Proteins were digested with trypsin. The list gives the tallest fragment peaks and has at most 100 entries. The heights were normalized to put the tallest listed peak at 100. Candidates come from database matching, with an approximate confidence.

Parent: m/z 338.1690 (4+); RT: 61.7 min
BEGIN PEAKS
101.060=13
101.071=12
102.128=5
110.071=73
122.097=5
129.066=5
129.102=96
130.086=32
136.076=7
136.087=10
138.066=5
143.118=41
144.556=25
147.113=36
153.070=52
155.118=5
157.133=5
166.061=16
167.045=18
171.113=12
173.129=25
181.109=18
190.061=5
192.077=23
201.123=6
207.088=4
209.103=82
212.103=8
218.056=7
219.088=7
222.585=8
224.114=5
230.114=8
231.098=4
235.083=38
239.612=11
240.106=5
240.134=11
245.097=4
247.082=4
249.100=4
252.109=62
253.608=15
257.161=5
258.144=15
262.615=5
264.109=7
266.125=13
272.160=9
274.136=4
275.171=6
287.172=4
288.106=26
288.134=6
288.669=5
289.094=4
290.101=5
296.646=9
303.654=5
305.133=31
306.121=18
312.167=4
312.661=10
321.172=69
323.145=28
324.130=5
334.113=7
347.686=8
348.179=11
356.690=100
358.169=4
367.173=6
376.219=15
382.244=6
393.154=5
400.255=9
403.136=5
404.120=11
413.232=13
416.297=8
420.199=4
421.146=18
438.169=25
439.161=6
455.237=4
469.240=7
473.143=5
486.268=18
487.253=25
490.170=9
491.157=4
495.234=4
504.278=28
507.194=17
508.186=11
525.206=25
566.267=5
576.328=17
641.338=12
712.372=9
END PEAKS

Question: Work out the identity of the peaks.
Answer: y6++ (356.69), y1-H2O+ (129.10), int. HA (209.10), imm. H (110.07), y5++ (321.17), b2+ (252.11), b3-H2O++ (153.07), b2-NH3+ (235.08), y1+ (147.11), y1-NH3+ (130.09), b3-H2O+ (305.13), b3+ (323.15), y4+ (504.28), b5+ (525.21), int. SL-CO (173.13), b4+ (438.17), y4-NH3+ (487.25), b3-NH3+ (306.12), int. HA-CO (181.11), b4-NH3+ (421.15), y4-H2O+ (486.27), b5-H2O+ (507.19), y3+ (376.22), y2-NH3+ (258.14), int. HQ (266.13), y7++ (413.23), y5+ (641.34), imm. Q (101.07), y6-NH3++ (348.18), y5-NH3++ (312.66), y6+ (712.37), int. SLA (272.16), y6-H2O++ (347.69), int. QT (230.11), int. QT-H2O (212.10), y2+ (275.17), int. HQT (367.17), int. SL (201.12), int. HAD (324.13), a2+ (224.11), y2-H2O+ (257.16), y5-H2O++ (312.17), int. HQTQ (495.23), int. QTQ (358.17)

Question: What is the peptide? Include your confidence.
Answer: NHADSLAHQTQK (confidence 0.99)

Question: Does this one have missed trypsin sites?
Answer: Missed cleavages: none.

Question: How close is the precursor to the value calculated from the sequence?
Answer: Theory gives m/z 338.1694; the error is then -1.1 ppm.